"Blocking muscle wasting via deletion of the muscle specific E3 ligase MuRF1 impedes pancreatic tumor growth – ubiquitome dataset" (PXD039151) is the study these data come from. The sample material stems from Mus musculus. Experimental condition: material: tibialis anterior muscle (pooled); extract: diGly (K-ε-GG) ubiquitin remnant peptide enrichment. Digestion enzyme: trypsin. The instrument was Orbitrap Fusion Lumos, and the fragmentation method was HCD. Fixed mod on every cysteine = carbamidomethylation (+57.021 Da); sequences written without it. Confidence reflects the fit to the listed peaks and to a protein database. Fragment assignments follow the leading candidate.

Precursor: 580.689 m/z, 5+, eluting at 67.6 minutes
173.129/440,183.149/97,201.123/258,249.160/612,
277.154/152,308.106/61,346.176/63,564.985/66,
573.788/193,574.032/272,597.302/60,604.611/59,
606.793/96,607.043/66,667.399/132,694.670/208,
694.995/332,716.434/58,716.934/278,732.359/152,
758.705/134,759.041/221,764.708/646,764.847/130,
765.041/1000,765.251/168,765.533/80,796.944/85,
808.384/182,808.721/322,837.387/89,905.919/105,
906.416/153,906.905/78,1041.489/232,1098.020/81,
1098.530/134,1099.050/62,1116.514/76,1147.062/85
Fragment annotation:
ion	m/z
y4+	597.302
y9+	1116.514
y13++	837.387
y14++ +H	905.919
y17++ +GTI	1041.489
y17+++	694.670
y18++ +L	1098.020
y18+++	732.359
y19+++ +P	764.708
y20+++ +M	808.384
b2+ +YL	277.154
y9-H2O+	1098.530
b3-H2O+	346.176
a2+	249.160
y19+++ M+1	765.041
y20+++ M+1	808.721
y14++ M+1	906.416
Top candidate: YLSIMPLGTIHCIFHSTGHHYTWK 0.90
Share of listed intensity explained: 55%
Backbone bonds with an ion: 9 of 23
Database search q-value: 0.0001
Protein: Oxysterol-binding protein 1 (Osbp, Q3B7Z2)
Species: Mus musculus
Measured neutral mass: 2898.409 Da
Residues the ladder does not order: Y1-L2, S3-I4, G8-I10, C12-H15, S16-H20, Y21-K24